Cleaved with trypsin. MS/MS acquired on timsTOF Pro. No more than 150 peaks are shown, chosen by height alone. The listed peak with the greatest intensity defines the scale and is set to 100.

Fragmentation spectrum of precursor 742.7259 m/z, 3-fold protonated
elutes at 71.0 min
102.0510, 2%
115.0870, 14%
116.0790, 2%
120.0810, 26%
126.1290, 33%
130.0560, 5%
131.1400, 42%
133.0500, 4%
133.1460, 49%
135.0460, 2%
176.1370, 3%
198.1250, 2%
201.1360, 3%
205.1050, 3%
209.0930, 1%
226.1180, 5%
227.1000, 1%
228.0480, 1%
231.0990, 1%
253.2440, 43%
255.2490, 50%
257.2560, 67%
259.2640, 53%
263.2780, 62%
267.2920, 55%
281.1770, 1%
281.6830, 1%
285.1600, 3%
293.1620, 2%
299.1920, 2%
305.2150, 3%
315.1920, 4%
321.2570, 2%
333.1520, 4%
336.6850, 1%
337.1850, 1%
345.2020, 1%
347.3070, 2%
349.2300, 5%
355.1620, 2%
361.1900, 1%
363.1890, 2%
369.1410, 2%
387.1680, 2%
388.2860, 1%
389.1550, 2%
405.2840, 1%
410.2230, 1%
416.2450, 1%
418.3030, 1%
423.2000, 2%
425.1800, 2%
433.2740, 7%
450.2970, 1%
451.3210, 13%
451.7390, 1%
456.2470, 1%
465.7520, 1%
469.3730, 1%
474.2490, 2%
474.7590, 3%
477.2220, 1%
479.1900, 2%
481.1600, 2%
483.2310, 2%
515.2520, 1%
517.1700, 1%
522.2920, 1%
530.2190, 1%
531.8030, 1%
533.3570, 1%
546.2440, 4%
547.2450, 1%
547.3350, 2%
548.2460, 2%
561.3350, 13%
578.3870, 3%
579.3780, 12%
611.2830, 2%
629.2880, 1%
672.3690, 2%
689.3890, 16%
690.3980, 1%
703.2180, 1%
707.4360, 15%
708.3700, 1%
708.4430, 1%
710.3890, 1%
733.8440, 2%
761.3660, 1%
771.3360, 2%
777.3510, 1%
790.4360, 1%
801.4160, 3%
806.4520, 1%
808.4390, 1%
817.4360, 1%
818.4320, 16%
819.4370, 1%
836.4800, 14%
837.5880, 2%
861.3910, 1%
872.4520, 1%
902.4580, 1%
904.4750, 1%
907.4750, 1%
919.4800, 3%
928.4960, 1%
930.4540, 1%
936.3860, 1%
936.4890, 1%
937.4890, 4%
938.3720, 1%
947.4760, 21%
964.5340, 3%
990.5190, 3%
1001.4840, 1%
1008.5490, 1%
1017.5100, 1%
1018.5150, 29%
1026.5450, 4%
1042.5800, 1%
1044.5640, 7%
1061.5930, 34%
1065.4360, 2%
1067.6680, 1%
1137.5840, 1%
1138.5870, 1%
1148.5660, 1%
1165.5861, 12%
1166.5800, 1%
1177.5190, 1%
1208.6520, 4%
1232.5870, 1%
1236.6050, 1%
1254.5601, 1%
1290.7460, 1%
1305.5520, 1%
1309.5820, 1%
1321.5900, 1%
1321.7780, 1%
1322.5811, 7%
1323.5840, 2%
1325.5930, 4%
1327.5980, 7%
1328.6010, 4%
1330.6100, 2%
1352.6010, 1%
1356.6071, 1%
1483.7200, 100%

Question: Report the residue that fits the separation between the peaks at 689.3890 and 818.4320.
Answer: Subtraction gives 129.0430, which matches the residue mass of glutamate (E) (129.0426).

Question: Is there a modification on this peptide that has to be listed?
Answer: Reportable modification: yes; a TMTpro tag on the N-terminus and a TMTpro tag on K13.

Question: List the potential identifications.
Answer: [TMTpro]-QQQEEAFPQEQQK[TMTpro] [99%]

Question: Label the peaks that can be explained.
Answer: 451.3210 is y1, 579.3780 is y2, 707.4360 is y3, 836.4800 is y4, 964.5340 is y5, 1061.5930 is y6, 1208.6520 is y7, 433.2740 is b1, 561.3350 is b2, 689.3890 is b3, 818.4320 is b4, 947.4760 is b5, 1018.5150 is b6, 1165.5861 is b7, 281.6830 is y2-NH3²⁺, 1044.5640 is y6-NH3, 522.2920 is y6-H2O²⁺, 672.3690 is b3-NH3, 801.4160 is b4-NH3, 930.4540 is b5-NH3, 1001.4840 is b6-NH3, 1148.5660 is b7-NH3, 405.2840 is a1, 790.4360 is a4, 919.4800 is a5, 990.5190 is a6, 1137.5840 is a7, 355.1620 is PQE internal, 611.2830 is PQEQQ internal, 120.0810 is F immonium, 305.2150 is intact tag, 126.1290 is reporter ion, 131.1400 is reporter ion, 133.1460 is reporter ion, 690.3980 is b3 isotope, 708.4430 is y3 isotope, 819.4370 is b4 isotope, 1138.5870 is a7 isotope, 1166.5800 is b7 isotope

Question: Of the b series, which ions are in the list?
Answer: b1, b2, b3, b4, b5, b6 and b7.

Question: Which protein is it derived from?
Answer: heparosan-N-sulfate-glucuronate 5-epimerase (Glce, A0A9J7G0M2), residues 71 to 83; the same sequence is also encoded elsewhere (other genes: 1).

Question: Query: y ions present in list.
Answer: y1, y2, y3, y4, y5, y6 and y7.